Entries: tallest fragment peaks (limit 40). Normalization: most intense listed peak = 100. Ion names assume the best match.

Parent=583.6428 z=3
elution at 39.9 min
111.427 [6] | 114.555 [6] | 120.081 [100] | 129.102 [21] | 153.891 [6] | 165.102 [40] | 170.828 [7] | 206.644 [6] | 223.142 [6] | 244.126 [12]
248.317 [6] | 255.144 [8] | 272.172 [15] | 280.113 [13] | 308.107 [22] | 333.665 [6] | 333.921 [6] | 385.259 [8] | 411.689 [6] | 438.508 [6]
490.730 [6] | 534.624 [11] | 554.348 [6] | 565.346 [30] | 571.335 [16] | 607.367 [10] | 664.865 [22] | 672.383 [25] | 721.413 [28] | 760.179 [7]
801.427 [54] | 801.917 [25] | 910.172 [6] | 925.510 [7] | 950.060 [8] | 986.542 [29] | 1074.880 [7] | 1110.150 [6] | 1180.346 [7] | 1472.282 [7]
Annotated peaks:
272.172 y2
385.259 y3
571.335 y4
672.383 y5
801.427 y6
986.542 y8
664.865 y11^2
721.413 y12^2
534.624 y13^3
308.107 b2
255.144 y2-17
280.113 a2
120.081 immonium F
Candidate: FC[+57.0215]IDKVGKETWLPR - 99%
Modified residues: carbamidomethylation on C2 | Calculated mass: 1747.9080 Da | Explained intensity: 56% | Bonds covered: 9 of 13 | Protein match: NEDD4-like E3 ubiquitin-protein ligase WWP2 (WWP2, O00308) | Organism: Homo sapiens

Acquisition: Species of origin: Homo sapiens. The digestion used trypsin. The fragments were produced by HCD.